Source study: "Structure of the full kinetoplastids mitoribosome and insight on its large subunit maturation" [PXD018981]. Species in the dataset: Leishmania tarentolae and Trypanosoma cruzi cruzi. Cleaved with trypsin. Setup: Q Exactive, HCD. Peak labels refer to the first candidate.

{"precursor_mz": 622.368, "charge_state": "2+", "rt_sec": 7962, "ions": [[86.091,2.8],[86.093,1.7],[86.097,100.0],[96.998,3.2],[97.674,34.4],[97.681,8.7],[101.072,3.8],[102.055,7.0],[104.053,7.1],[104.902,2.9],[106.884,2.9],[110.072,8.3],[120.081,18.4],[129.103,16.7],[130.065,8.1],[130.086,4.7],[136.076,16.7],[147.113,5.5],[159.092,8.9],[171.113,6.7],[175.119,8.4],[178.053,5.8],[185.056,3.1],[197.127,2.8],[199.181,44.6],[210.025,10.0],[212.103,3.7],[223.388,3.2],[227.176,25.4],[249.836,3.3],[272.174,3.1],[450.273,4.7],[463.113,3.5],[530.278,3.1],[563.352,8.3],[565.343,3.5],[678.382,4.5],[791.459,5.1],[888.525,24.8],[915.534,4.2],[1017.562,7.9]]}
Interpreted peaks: {"y1": 147.113, "y4": 450.273, "y5": 563.352, "y6": 678.382, "y7": 791.459, "y8": 888.525, "y9": 1017.562, "b2": 227.176, "y1-H2O": 129.103, "y1-NH3": 130.086, "a2": 199.181, "int(LG)": 171.113, "imm. L/I": 86.097, "imm. E": 102.055, "imm. F": 120.081}
Call: ILEPLDLGFVK
Est. probability: 99%
Alternatives: n/a
Modified residues: none | Formula: C60H98N12O16 | Calculated monoisotopic mass: 1242.7224 Da | Bonds covered: 7 of 10 | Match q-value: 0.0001 | Protein's organism: Leishmania tarentolae | Measured neutral mass: 1242.721 Da | Order not shown by the fragments: G8-V10